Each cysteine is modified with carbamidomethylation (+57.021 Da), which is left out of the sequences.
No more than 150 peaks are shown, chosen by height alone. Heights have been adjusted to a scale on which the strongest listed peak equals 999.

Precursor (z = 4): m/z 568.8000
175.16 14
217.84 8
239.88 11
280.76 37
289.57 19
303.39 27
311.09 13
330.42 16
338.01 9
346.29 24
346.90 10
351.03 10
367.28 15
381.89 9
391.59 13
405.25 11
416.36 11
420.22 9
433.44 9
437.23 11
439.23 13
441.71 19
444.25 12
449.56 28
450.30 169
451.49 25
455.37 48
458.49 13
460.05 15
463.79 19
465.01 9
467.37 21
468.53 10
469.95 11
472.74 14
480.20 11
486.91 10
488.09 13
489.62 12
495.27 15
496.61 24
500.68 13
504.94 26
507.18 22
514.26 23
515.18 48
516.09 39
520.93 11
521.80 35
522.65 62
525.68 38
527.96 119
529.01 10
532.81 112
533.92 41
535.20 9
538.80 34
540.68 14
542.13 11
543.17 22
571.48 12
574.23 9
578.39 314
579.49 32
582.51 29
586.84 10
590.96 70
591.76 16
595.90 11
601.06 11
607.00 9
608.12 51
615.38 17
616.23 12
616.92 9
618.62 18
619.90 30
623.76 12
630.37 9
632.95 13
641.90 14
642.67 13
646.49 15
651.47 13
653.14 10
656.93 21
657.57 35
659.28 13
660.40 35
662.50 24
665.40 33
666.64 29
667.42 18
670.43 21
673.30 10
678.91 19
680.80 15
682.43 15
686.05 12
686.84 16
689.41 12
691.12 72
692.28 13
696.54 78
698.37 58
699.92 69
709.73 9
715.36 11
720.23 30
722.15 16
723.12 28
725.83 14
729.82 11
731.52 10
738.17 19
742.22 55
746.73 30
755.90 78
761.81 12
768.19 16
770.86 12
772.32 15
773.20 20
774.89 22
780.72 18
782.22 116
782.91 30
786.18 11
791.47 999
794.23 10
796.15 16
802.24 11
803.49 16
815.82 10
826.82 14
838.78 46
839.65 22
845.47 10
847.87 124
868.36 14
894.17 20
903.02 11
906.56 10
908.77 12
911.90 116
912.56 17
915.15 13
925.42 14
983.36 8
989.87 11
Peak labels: y3 (450.30), y3 isotope (451.49), b14^3+ or y13^3+ (527.96), y4 (578.39), y4 isotope (579.49), b12^2+ (698.37), b13^2+ (755.90), b14^2+ (791.47), b15^2+ (847.87), b16^2+ (911.90)
Ranking: {"EKFDATM(+15.99)KTLTIDAIQFQR": "99%"}
Modified residues: oxidation on M7
Chemical formula: C100H162N26O32S
Monoisotopic mass: 2271.1569 Da
Mass error: +6.1 ppm

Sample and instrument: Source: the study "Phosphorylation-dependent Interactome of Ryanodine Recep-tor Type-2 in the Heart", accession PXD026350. Species of origin: Mus musculus. The study maps proteins that bind the cardiac ryanodine receptor RyR2 in mouse ventricles and asks how phosphorylation at serine 2814 changes these interactions. Wild-type ventricular lysates were pulled down with anti-RyR2 antibody, IgG isotype control or beads only. Parallel anti-RyR2 pull-downs were done from wild-type, S2814A (non-phosphorylatable) and S2814D (phosphomimetic) knock-in mice. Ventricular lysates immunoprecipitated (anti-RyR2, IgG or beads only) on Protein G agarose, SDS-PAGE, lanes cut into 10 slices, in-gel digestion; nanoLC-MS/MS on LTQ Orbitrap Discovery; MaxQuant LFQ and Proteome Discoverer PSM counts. Conditions of this sample: material: heart ventricle lysate. The proteins had been digested by trypsin. Data were collected with CID fragmentation on LTQ Orbitrap Discovery. The fragment scans are low resolution (about ±0.5 m/z).